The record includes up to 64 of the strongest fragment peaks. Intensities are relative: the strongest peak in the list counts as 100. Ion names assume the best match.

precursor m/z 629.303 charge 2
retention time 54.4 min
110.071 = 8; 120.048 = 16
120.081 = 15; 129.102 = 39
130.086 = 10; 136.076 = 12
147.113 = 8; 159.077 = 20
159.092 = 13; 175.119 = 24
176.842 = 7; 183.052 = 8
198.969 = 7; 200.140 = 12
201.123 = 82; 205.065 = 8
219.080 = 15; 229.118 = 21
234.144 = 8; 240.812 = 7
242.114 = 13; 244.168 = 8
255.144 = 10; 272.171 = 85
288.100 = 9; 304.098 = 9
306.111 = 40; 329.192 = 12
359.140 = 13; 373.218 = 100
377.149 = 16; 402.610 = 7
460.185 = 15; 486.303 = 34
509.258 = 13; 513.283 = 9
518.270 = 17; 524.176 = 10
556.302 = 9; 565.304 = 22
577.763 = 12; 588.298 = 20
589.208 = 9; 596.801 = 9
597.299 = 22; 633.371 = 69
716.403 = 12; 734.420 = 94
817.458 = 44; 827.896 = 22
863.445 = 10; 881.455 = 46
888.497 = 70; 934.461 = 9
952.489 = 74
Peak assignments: 120.08 Imm-F, 159.08 b2, 175.12 y1, 205.07 internal-GM[+15.9949], 219.08 internal-M[+15.9949]A, 242.11 b3-CH4SO, 255.14 y2-NH3, 272.17 y2, 288.10 b3-H2O, 306.11 b3, 359.14 b4-H2O, 373.22 y3, 377.15 b4, 460.19 b5-CH4SO, 486.30 y4, 597.30 parent-CH4SO²⁺, 633.37 y5, 716.40 y6-H2O, 734.42 y6, 817.46 y7-CH4SO, 863.45 y7-H2O, 881.46 y7, 888.50 y8-CH4SO, 952.49 y8
Candidate: TGM[+15.9949]AM[+15.9949]TFITPR
Confidence: 99%
Lower-ranked matches: none close
Modified residues: oxidation on M3 and oxidation on M5; Calculated mass: 1256.5893 Da; Cleavages seen: 9 of 10; Organism: Bacillus atrophaeus

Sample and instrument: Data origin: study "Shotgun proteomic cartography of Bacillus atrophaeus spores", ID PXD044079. Sample source (organism): Bacillus atrophaeus ATCC 9372. Experimental condition: strain: ATCC 9372; material: spores; extract: SDS-PAGE single band, trypsin digest. The protease here was trypsin. The spectra were recorded on Q Exactive HF.